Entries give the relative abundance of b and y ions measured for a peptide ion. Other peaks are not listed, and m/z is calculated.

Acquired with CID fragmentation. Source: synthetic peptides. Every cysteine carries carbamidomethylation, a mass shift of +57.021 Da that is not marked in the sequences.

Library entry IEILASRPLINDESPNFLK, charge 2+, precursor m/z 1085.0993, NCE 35
356.2180 4 b3
407.2653 7 y3
469.3021 2 b4
497.3082 1 b9^2+
521.3082 2 y4
532.2563 1 y9^2+
540.3392 2 b5
618.3610 31 y5
627.3712 1 b6
645.3405 1 y11^2+
668.3852 1 b12^2+
693.8668 1 y12^2+
705.3930 27 y6
732.9065 1 b13^2+
771.9174 2 y13^2+
776.4225 2 b14^2+
783.4723 41 b7
815.4334 3 y14^2+
824.9489 1 b15^2+
834.4356 47 y7
850.9520 7 y15^2+
880.5251 2 b8
881.9703 4 b16^2+
907.4940 5 y16^2+
949.4625 8 y8
955.5045 20 b17^2+
964.0360 33 y17^2+
993.6091 17 b9
1012.0466 4 b18^2+
1028.5573 4 y18^2+
1063.5055 17 y9
1106.6932 32 b10
1176.5895 7 y10
1220.7361 17 b11
1289.6736 2 y11
1335.7631 100 b12
1386.7263 36 y12
1464.8057 55 b13
1542.8275 3 y13
1551.8376 70 b14
1629.8595 5 y14
1648.8905 1 b15
1700.8966 5 y15
1762.9333 10 b16
1813.9807 2 y16
1910.0018 10 b17
1927.0647 1 y17

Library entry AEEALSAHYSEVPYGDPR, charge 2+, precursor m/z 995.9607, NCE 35
330.1296 1 b3
387.1987 1 y3
401.1667 1 b4
444.2201 1 y4
486.7247 1 b9^2+
514.2507 1 b5
530.2407 1 b10^2+
607.2834 1 y5
644.2962 1 b12^2+
660.3044 1 y11^2+
672.3199 1 b7
695.8229 1 y12^2+
704.3362 26 y6
774.3542 1 b14^2+
795.8810 1 y14^2+
803.4046 9 y7
809.3788 10 b8
831.3995 3 y15^2+
895.9208 5 y16^2+
908.9048 1 b17^2+
932.4472 3 y8
960.4421 1 y17^2+
972.4421 13 b9
1019.4792 11 y9
1059.4741 2 b10
1182.5426 13 y10
1188.5167 10 b11
1287.5852 40 b12
1319.6014 17 y11
1384.6379 1 b13
1390.6385 6 y12
1477.6707 6 y13
1547.7013 2 b14
1590.7546 1 y14
1604.7228 1 b15
1661.7919 1 y15
1719.7496 100 b16
1816.8025 1 b17

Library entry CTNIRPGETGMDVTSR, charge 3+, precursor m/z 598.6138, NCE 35
175.1190 3 y1
182.1030 1 y3^2+
231.6372 1 y4^2+
262.0856 11 b2
262.1510 11 y2
289.1506 1 y5^2+
323.1605 6 b5^2+
363.1987 11 y3
371.6869 3 b6^2+
376.1285 9 b3
383.1816 2 y7^2+
400.1976 3 b7^2+
433.7055 6 y8^2+
462.2671 18 y4
464.7189 7 b8^2+
489.2126 10 b4
498.2267 6 y9^2+
515.2427 12 b9^2+
526.7375 6 y10^2+
543.7535 16 b10^2+
575.2639 28 y11^2+
577.2940 63 y5
609.2737 8 b11^2+
645.3137 13 b5
653.3145 47 y12^2+
666.7872 10 b12^2+
708.3345 9 y6
709.8564 24 y13^2+
716.3214 10 b13^2+
742.3665 4 b6
765.3560 16 y7
766.8452 100 b14^2+
766.8779 100 y14^2+
799.3879 2 b7
810.3613 15 b15^2+
817.4017 15 y15^2+
866.4036 9 y8
928.4305 7 b8
995.4462 1 y9
1029.4781 2 b9
1052.4677 1 y10
1086.4996 2 b10
1149.5205 3 y11
1217.5402 1 b11
1305.6216 1 y12
1332.5671 1 b12
1431.6355 1 b13